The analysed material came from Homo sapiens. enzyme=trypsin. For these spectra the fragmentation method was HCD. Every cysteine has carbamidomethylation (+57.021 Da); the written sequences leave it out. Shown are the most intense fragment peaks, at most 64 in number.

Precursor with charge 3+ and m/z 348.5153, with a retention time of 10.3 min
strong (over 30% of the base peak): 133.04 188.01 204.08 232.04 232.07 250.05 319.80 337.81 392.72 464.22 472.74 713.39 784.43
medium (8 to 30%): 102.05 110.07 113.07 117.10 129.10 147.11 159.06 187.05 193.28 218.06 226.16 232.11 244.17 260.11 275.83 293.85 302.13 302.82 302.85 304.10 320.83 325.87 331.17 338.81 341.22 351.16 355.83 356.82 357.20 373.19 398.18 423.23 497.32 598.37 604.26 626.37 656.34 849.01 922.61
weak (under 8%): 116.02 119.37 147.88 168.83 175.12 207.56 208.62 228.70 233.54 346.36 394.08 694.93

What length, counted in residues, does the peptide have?
9 amino acid residues.

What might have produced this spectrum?
VCASERPPK
Assignment confidence: 0.99
Next best: none close

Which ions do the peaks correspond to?
  102.05 imm(E)
  129.10 y1-H2O
  133.04 imm(C(cam))
  147.11 y1
  226.16 y2-H2O
  232.11 a2
  244.17 y2
  260.11 b2
  341.22 y3
  357.20 y6^2+
  373.19 int SER
  392.72 y7^2+
  464.22 y8-NH3^2+
  472.74 y8^2+
  497.32 y4
  626.37 y5
  713.39 y6
  784.43 y7